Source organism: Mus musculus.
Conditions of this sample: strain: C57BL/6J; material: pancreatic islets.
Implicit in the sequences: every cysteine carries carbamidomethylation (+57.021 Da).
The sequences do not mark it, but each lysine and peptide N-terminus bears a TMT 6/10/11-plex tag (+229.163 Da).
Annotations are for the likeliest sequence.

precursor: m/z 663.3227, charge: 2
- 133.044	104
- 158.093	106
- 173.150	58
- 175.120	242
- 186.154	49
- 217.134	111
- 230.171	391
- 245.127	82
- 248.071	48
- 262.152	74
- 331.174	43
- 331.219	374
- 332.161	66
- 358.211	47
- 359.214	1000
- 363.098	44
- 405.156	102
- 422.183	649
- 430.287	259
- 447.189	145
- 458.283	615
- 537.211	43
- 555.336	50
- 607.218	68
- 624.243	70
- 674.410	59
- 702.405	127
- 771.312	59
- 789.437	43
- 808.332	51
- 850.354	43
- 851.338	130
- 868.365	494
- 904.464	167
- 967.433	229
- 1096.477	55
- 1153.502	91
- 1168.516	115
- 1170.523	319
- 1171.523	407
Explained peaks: 175.120 is y1 +R; 262.152 is y2 +S; 422.183 is y3 +C; 537.211 is y4 +N(deam); 624.243 is y5 +S; 771.312 is y6 +F; 868.365 is y7 +P; 967.433 is y8 +V; 359.214 is b1 +E; 458.283 is b2 +V; 555.336 is b3 +P; 702.405 is b4 +F; 789.437 is b5 +S; 904.464 is b6 +N(deam); 158.093 is y1-NH3; 245.127 is y2-NH3; 405.156 is y3-NH3; 607.218 is y5-NH3; 850.354 is y7-H2O; 851.338 is y7-NH3; 331.219 is a1; 430.287 is a2; 674.410 is a4; 248.071 is int CS; 332.161 is int PFS; 363.098 is int SN(deam)C; 447.189 is int PFSN(deam); 133.044 is imm(C(cam)); 230.171 is intact tag
Rank 1: EVPFSN(deam)CSR (99%)
Modified residues: deamidation on N6 | Formula: C53[13C]4H89N14[15N]O19S | Monoisotopic mass: 1324.6284 Da | Explained intensity: 81% | Taxon: Mus musculus | Measured neutral mass: 1324.631 Da | Residues the ladder does not order: none